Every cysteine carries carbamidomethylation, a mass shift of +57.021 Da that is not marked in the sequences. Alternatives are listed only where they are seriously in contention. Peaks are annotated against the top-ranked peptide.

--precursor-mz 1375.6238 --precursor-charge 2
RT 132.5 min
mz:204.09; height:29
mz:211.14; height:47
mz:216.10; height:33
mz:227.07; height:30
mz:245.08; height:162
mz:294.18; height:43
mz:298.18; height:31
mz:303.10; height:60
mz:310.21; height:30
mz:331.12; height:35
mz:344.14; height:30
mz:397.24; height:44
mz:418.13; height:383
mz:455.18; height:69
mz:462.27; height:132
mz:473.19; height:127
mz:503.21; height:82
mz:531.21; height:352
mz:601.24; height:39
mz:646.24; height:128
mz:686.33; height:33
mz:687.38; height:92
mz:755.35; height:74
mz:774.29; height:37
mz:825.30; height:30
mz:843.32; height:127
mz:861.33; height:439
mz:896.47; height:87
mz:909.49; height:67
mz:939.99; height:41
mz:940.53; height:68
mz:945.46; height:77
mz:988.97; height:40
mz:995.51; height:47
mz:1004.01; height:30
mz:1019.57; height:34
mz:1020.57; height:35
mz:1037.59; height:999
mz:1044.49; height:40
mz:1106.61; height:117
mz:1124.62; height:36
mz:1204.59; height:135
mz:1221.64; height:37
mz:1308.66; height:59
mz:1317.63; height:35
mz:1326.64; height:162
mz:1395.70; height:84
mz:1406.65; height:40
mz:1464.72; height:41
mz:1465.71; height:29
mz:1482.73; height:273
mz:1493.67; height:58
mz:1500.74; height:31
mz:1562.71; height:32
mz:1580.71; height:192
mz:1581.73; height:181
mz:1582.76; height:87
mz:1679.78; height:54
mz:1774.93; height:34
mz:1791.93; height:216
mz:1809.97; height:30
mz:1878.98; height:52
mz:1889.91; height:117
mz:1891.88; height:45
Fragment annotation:
294.18: y2
462.27: y4
687.38: y6
940.53: y8
1037.59: y9
1204.59: y10
1406.65: y12
1493.67: y13
1580.71: y14
1679.78: y15
1889.91: y17
945.46: y17++
988.97: y18++
303.10: b2
418.13: b3
531.21: b4
646.24: b5
861.33: b7
1020.57: y9-NH3
1106.61: y10-H3PO4
1221.64: y11-H3PO4
1308.66: y12-H3PO4
1395.70: y13-H3PO4
1482.73: y14-H3PO4
1562.71: y14-H2O
1791.93: y17-H3PO4
896.47: y17-H3PO4++
1878.98: y18-H3PO4
939.99: y18-H3PO4++
1004.01: y19-H3PO4++
1044.49: y19-NH3++
843.32: b7-H2O
503.21: a4
1326.64: parent-H3PO4++
211.14: int(PL)
216.10: int(QS)
227.07: int(ED-H2O)
245.08: int(ED)
298.18: int(SPL)
310.21: int(PLV)
331.12: int(DQS)
344.14: int(DLD)
397.24: int(SPLV)
473.19: int(EDLD)
Proposed sequence: (ac)-MEDLDQSPLVSSSDS(ph)PPRPQPAFK (confidence 99%)
Modifications: acetylation on the N-terminus and phosphorylation on S15; Elemental formula: C115H181N30O44PS; Intensity explained: 84%; Taxon: Macaca mulatta

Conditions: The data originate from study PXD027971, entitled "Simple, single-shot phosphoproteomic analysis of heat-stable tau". The study's record names Macaca mulatta and Rattus norvegicus. Sample details: material: dorsolateral prefrontal cortex; time: 28.6 years of age; age group: aged; extract: heat-stable fraction, TiO2 phosphopeptide enrichment. Protease: trypsin. The measurements were made on Q Exactive.